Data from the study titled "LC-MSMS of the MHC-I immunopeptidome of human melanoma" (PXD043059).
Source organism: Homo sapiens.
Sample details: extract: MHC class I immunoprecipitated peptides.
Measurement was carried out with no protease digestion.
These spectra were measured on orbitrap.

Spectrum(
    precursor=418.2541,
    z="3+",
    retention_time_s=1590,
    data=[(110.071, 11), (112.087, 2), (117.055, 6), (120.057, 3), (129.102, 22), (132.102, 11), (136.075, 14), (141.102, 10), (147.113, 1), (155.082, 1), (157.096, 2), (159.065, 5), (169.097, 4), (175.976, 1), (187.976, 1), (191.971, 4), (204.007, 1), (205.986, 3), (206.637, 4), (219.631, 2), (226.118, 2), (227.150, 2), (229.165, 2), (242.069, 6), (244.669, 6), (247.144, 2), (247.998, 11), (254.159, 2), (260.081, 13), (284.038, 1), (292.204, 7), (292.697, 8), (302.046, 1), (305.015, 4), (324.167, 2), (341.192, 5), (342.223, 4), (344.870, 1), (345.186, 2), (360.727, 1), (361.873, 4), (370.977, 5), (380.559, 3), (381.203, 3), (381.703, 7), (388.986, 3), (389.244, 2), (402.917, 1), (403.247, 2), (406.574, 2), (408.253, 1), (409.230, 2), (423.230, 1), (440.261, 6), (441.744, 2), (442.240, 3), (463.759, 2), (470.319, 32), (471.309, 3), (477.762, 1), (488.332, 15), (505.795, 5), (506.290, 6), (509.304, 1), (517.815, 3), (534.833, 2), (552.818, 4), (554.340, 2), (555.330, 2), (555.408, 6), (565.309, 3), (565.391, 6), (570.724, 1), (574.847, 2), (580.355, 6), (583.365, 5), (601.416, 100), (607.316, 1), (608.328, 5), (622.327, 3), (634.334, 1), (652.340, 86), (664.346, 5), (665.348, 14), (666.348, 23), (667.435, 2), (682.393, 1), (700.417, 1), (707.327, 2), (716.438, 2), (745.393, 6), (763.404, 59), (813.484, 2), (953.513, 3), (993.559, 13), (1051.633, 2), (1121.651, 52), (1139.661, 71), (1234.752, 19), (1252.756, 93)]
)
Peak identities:
- 132.10: y1 +L
- 601.42: y5
- 716.44: y6 +D
- 813.48: y7 +P
- 534.83: y9(2+) +RV
- 583.37: y10(2+) +P
- 389.24: y10(3+)
- 341.19: b3 +SPR
- 440.26: b4 +V
- 652.34: b6 +PD
- 993.56: b9 +GRK
- 1121.65: b10 +K
- 292.70: y5-NH3(2+)
- 1051.63: y9-NH3
- 574.85: y10-NH3(2+)
- 324.17: b3-NH3
- 423.23: b4-NH3
- 634.33: b6-H2O
- 552.82: b10-NH3(2+)
- 157.10: a2
- 342.22: GRK internal
- 470.32: GRKK internal
- 565.31: PRVPD internal
- 622.33: PRVPDG internal
- 112.09: imm(R-NH3)
First choice: SPRVPDGRKKL
Posterior probability: 0.99
Modifications: none; Elemental formula: C54H97N19O15; Precursor error: -0.5 ppm; Backbone bonds with an ion: 8 of 10; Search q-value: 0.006; Protein's organism: Homo sapiens; Precursor neutral mass: 1251.740 Da; Order taken from the database: G7-K9